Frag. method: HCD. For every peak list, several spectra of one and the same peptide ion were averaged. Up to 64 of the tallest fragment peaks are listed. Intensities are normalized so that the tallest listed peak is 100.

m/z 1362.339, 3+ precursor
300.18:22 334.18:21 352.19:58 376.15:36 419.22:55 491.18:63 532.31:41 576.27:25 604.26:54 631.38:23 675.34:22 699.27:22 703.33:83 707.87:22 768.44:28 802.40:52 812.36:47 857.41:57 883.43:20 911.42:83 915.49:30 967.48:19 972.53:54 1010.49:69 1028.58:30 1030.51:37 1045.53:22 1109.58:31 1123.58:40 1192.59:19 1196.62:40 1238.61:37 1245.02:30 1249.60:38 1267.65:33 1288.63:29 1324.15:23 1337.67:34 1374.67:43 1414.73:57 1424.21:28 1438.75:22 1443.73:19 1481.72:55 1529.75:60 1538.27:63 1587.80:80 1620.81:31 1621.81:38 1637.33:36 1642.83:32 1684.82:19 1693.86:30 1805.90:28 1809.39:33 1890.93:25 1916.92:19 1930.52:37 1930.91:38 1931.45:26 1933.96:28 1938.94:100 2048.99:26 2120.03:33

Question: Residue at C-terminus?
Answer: Lysine (K)

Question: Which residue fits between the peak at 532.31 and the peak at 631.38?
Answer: A gap of 99.07 fits valine (V), residue mass 99.07.

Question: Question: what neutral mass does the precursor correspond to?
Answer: A neutral mass of 4083.995 Da follows from (m/z − 1.00728) × 3.

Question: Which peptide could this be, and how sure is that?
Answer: AHPYDDLVVLDVTASQQLADQYLDFASHGFHVISANK, 99%

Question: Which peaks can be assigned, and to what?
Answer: 376.15 [int(PYD)] | 419.22 [y4] | 491.18 [int(PYDD)] | 532.31 [y5] | 604.26 [int(PYDDL)] | 631.38 [y6] | 699.27 [b6] | 703.33 [int(PYDDLV)] | 707.87 [y13^2] | 768.44 [y7] | 812.36 [b7] | 883.43 [a8] | 911.42 [b8] | 967.48 [y17^2] | 972.53 [y9] | 1010.49 [b9] | 1109.58 [y10] | 1123.58 [b10] | 1196.62 [y11] | 1238.61 [b11] | 1267.65 [y12] | 1288.63 [y23^2] | 1324.15 [y24^2] | 1337.67 [b12] | 1374.67 [y25^2] | 1414.73 [y13] | 1424.21 [y26^2] | 1481.72 [y27^2] | 1529.75 [y14] | 1538.27 [y28^2] | 1587.80 [y29^2] | 1637.33 [y30^2] | 1642.83 [y15] | 1693.86 [y31^2] | 1805.90 [y16] | 1916.92 [y17-NH3] | 1933.96 [y17] | 1938.94 [y35^2] | 2048.99 [y18] | 2120.03 [y19]

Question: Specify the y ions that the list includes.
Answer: y4, y5, y6, y7, y9, y10, y11, y12, y13, y14, y15, y16, y17, y18, y19, y23, y24, y25, y26, y27, y28, y29, y30, y31 and y35.